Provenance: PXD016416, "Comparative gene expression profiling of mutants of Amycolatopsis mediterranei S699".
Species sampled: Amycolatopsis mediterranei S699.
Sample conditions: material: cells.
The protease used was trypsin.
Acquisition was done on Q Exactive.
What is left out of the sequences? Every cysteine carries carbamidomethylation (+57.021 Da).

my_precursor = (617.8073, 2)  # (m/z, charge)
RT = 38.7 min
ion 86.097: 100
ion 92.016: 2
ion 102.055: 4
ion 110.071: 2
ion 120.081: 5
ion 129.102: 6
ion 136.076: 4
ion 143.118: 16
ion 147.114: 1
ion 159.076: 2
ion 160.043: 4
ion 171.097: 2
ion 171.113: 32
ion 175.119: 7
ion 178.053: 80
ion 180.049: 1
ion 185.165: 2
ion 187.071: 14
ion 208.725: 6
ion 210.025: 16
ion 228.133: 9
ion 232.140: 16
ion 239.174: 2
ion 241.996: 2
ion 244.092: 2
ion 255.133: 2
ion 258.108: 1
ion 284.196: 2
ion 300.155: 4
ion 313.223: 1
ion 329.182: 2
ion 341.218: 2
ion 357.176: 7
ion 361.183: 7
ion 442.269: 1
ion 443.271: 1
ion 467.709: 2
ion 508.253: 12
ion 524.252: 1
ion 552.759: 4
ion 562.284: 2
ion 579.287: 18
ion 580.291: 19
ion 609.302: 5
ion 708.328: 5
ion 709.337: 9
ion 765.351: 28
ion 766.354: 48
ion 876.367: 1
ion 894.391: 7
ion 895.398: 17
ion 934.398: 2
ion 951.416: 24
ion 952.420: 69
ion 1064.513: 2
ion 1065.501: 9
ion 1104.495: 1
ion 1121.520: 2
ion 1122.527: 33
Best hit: IGLGEGEAFEGR, probability 99%
Modified residues: none; Theoretical neutral mass: 1233.5990 Da; Error: +0.9 ppm; Intensity explained: 48%; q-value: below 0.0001; From protein: Polyribonucleotide nucleotidyltransferase (pnp, A0A9R0UBP2); Residues: 309-320; Observed mass: 1233.600 Da; Residues whose order the peaks leave open: none
Interpreted peaks:
- 86.097: imm. L/I
- 102.055: imm. E
- 120.081: imm. F
- 143.118: a2
- 159.076: internal GE-CO
- 171.113: b2
- 175.119: y1
- 187.071: internal GE
- 228.133: internal GLG
- 232.140: y2
- 244.092: internal GEG
- 258.108: internal GEA
- 284.196: b3
- 300.155: internal LGE
- 313.223: a4
- 341.218: b4
- 357.176: internal GLGE
- 361.183: y3
- 508.253: y4
- 579.287: y5
- 708.328: y6
- 765.351: y7
- 894.391: y8
- 951.416: y9
- 1104.495: y11-NH3
- 1121.520: y11